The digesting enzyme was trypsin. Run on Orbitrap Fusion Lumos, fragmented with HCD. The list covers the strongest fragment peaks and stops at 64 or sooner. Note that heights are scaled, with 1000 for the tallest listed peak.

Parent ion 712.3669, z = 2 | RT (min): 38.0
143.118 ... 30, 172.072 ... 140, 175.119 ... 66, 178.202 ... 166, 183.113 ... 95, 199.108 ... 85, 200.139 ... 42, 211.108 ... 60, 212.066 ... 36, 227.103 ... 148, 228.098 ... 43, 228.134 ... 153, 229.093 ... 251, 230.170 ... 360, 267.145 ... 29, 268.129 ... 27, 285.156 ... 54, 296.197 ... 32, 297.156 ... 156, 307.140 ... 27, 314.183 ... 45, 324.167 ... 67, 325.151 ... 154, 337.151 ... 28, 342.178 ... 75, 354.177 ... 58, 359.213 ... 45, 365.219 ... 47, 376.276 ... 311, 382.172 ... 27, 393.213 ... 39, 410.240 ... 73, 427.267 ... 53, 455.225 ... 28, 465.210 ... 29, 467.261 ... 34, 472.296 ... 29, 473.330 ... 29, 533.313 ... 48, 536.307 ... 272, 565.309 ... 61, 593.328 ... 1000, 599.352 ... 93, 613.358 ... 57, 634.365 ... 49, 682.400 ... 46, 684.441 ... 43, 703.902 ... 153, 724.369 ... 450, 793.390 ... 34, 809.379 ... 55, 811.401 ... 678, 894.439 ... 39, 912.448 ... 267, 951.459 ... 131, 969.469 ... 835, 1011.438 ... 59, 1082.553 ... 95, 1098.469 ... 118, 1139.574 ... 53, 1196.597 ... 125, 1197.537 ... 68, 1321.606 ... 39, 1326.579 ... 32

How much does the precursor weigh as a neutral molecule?
Evaluating 2 × (m/z − 1.00728) gives 1422.719 Da.

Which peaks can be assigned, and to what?
- y1 +K(tmt), 376.276
- y2 +C(cam), 536.307
- y3 +G, 593.328
- y4 +M, 724.369
- y5 +S, 811.401
- y6 +T, 912.448
- y7 +G, 969.469
- y8 +L, 1082.553
- y9 +G, 1139.574
- y10 +G, 1196.597
- b2 +LN, 228.134
- b3 +G, 285.156
- b4 +G, 342.178
- y5-H2O, 793.390
- y6-H2O, 894.439
- y7-H2O, 951.459
- b2-NH3, 211.108
- b3-H2O, 267.145
- b3-NH3, 268.129
- b4-H2O, 324.167
- b4-NH3, 325.151
- a2, 200.139
- a4, 314.183
- internal NG, 172.072
- internal NGG, 229.093
- intact tag, 230.170

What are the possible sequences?
LNGGLGTSMGC(cam)K(tmt)
Reliability: 99%

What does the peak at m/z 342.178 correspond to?
You are looking at b4 at m/z 342.178, which corresponds to the first 4 residues (LNGG), charge 1+.

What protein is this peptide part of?
UTP--glucose-1-phosphate uridylyltransferase (Ugp2, Q91ZJ5), residues 113 to 124.